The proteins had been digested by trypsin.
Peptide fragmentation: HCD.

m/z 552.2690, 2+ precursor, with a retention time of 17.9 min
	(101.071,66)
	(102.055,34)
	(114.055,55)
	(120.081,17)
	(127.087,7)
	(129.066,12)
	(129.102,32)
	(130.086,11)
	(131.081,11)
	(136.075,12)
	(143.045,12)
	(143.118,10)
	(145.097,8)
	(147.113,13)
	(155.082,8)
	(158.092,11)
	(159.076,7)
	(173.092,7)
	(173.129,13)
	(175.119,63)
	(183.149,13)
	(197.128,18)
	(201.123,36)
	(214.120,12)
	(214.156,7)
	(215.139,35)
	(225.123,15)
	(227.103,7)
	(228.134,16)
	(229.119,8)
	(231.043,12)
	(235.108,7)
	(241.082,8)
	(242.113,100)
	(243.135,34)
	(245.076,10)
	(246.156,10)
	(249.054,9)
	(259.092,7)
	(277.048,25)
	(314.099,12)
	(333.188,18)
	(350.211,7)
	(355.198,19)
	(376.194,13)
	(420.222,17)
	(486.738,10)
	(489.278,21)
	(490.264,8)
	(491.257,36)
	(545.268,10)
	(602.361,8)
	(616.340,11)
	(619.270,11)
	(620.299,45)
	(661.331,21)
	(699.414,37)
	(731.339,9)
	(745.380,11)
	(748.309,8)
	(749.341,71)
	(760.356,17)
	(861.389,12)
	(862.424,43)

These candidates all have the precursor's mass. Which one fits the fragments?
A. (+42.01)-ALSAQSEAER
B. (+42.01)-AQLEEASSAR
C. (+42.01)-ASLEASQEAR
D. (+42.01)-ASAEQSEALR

(+42.01)-AQLEEASSAR, listed as B. Match counts for b and y ions: 2 for A, 11 for B, 4 for C and 2 for D.

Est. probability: 99%
Annotation: imm(Q) at 101.071; imm(E) at 102.055; b1 at 114.055; internal AS-CO at 131.081; y1-NH3 at 158.092; internal AS at 159.076; y1 at 175.119; a2 at 214.120; internal LE-CO at 215.139; internal LE-H2O at 225.123; internal EE-H2O at 241.082; b2 at 242.113; internal LE at 243.135; y2 at 246.156; internal EE at 259.092; y3 at 333.188; b3 at 355.198; y4 at 420.222; y9-H2O 2+ at 486.738; y5 at 491.257; y6 at 620.299; y7 at 749.341; y8 at 862.424